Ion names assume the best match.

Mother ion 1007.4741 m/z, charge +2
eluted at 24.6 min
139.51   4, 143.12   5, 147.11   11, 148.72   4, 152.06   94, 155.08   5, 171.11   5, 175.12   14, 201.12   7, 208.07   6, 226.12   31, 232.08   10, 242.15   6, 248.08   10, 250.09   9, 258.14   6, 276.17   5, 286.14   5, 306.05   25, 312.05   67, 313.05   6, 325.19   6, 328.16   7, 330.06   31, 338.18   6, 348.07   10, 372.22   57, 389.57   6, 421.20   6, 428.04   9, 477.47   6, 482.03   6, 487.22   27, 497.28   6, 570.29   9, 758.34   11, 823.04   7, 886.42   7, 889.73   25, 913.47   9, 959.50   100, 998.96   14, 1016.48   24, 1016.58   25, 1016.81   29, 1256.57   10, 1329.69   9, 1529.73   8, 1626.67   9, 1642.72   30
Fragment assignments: 147.11 y1+, 372.22 y3+, 1256.57 y10+, 487.22 b4+, 758.34 b7+, 1642.72 b14+, 258.14 y2-NH3+, 570.29 y5-NH3+, 998.96 precursor-NH3++
Best candidate: RNTDGVDLDMFYSQPQK [probable, 90%]
Monoisotopic mass: 2012.9262 Da
Precursor error: +3.7 ppm
Matched intensity: 21%
Bond coverage: 4 of 16
Protein match: TonB-dependent outer membrane receptor (CCNA_01155, A0A0H3C8S1)
Residues: 182-198
Protein's organism: Caulobacter vibrioides
Neutral mass: 2012.934 Da
Residues the ladder does not order: R1-D4, G5-D7, L8-Q14, P15-Q16

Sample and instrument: This sample is of Caulobacter vibrioides NA1000 origin. Recorded for this sample: strain: NA1000; material: cells; genotype: wild type; time: exponential phase; medium: PYE; extract: SCX fraction, IMAC phosphopeptide enrichment. The protease used was trypsin. Instrument: Q Exactive (fragmentation by HCD).